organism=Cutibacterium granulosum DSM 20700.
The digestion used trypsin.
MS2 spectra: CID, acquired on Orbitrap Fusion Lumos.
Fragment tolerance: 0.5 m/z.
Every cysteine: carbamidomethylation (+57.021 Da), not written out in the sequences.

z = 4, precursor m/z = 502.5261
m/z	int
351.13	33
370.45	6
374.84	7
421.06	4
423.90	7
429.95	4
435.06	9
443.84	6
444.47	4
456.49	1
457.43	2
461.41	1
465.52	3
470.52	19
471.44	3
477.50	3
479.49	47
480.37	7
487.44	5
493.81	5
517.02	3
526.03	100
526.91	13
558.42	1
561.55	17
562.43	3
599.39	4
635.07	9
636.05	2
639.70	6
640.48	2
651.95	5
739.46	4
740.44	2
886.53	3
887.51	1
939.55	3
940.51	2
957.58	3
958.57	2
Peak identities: y10+++ = 351.13, b7++ = 370.45, b8++ = 443.84, b9-H2O++ or y14-H2O+++ = 470.52, y9++ = 477.50, b9++ = 479.49, y10++ = 526.03, y11++ = 561.55, y12++ = 635.07, b7 = 739.46, b7 isotope = 740.44, b8 = 886.53, b8 isotope = 887.51, b9-H2O = 939.55, b9 = 957.58, b9 isotope = 958.57
Peptide: VLRPDGTFAPATIHIDAGR, probability 90%
Monoisotopic mass: 2006.0698 Da
Explained intensity: 72%
Bond coverage: 4 of 18
Protein match: N-acetylglucosamine-6-phosphate deacetylase (L860_08440, A0A9X5LSI7)
Residues: 8-26